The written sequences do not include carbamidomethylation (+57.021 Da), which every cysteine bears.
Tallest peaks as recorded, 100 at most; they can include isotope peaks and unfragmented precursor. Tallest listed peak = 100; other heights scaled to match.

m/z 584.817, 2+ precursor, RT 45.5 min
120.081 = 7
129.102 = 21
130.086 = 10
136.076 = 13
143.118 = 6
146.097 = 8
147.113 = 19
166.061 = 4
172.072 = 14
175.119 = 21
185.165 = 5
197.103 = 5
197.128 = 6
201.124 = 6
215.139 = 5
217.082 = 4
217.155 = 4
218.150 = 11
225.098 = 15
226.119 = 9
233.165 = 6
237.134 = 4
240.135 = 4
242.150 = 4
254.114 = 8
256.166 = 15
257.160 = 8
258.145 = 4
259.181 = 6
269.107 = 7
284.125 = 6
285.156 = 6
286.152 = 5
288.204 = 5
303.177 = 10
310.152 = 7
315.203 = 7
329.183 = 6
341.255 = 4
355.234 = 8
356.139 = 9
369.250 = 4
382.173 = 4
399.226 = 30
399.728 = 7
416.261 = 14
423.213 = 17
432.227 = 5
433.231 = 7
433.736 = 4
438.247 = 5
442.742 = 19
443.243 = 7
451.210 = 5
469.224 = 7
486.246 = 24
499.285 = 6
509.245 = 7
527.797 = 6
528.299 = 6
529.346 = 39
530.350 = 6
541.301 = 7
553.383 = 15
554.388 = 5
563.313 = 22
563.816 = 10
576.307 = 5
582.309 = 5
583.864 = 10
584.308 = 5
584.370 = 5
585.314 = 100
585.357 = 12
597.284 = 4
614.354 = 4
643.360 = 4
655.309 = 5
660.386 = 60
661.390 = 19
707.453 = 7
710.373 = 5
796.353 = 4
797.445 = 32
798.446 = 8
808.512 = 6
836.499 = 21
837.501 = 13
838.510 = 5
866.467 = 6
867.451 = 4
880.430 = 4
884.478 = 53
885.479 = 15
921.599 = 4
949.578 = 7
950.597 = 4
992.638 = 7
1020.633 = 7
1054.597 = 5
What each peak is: y1 175.119; y2 303.177; y3 416.261; y4 529.346; y5 660.386; y6 797.445; y6(2+) 399.226; y7 884.478; y7(2+) 442.742; y8(2+) 499.285; y9(2+) 527.797; b2 172.072; b3 285.156; b5 509.245; y2-NH3 286.152; y5-NH3 643.360; y7-NH3 867.451; a3 257.160; prec-NH3(2+) 576.307; internal SH-CO 197.103; internal LS 201.124; internal SH 225.098; internal GLS-H2O 240.135; internal IQ 242.150; internal GLS 258.145; internal HM 269.107; internal LIQ 355.234; internal SHM 356.139; internal LSHM 469.224; y6(2+) M+1 399.728; y7(2+) M+1 443.243; y9(2+) M+1 528.299; y4 M+1 530.350; y5 M+1 661.390; y6 M+1 798.446; y7 M+1 885.479
Rank 1: [Carbamyl]-AGLSHMLIQR
Reliability: very high, 99%
Molecular formula: C49H85N17O14S
Bonds covered: 9 of 9
Organism: Homo sapiens
Neutral mass: 1167.619 Da

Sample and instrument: This one is from Homo sapiens. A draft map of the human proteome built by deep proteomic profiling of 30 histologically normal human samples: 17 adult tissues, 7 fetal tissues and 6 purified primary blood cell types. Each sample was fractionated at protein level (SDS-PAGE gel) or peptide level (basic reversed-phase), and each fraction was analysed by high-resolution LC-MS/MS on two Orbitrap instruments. Experimental condition: clinical group: histologically normal; time: adult; material: monocytes; extract: basic reversed-phase peptide fractionation; method: basic reversed-phase fractionation, LTQ Orbitrap Elite; fraction: 21. Proteolysis was carried out with trypsin. Note that fragmentation was by HCD.